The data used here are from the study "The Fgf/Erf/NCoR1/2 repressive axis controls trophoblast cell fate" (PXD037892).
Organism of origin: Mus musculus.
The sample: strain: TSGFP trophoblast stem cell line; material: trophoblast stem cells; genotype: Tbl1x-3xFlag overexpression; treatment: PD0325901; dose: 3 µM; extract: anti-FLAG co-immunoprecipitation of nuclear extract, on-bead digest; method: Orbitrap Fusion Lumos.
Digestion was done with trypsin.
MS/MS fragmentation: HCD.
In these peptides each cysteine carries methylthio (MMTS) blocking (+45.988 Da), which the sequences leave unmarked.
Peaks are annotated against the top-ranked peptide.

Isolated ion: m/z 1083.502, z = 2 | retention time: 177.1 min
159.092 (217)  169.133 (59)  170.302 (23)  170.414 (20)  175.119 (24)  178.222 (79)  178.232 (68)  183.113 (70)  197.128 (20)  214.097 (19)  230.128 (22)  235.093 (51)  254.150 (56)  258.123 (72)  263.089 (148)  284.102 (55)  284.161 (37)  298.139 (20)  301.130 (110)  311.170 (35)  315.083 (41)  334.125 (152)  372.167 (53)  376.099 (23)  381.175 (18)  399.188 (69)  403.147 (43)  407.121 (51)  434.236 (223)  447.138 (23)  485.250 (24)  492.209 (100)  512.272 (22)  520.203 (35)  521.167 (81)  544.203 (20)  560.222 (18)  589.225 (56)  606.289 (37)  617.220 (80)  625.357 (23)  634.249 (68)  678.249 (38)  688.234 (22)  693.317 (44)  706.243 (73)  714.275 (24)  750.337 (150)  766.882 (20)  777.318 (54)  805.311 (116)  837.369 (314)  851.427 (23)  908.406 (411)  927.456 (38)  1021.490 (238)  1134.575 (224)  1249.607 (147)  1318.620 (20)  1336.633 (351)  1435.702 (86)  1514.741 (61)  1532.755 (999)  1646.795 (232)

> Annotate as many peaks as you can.
- 175.119: y1 +R
- 434.236: y4 +STA
- 606.289: y6 +GD
- 693.317: y7 +S
- 750.337: y8 +G
- 837.369: y9 +S
- 908.406: y10 +A
- 1021.490: y11 +L
- 1134.575: y12 +L
- 1249.607: y13 +D
- 1336.633: y14 +S
- 1435.702: y15 +V
- 1532.755: y16 +P
- 766.882: y16^2+
- 1646.795: y17 +N
- 263.089: b2 +IC
- 334.125: b3 +A
- 520.203: b4 +W
- 634.249: b5 +N
- 1318.620: y14-18
- 1514.741: y16-18
- 617.220: b5-17
- 714.275: b6-17
- 235.093: a2
- 492.209: a4
- 169.133: internal PV-28
- 197.128: internal PV
- 230.128: internal AW-28
- 258.123: internal AW
- 284.161: internal PVS
- 301.130: internal WN
- 311.170: internal NPV
- 372.167: internal AWN
- 399.188: internal PVSD
- 407.121: internal CAW
- 512.272: internal PVSDL
- 521.167: internal CAWN
- 625.357: internal PVSDLL
- 159.092: imm W

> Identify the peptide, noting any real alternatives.
ICAWNPVSDLLASGSGDSTAR (99%)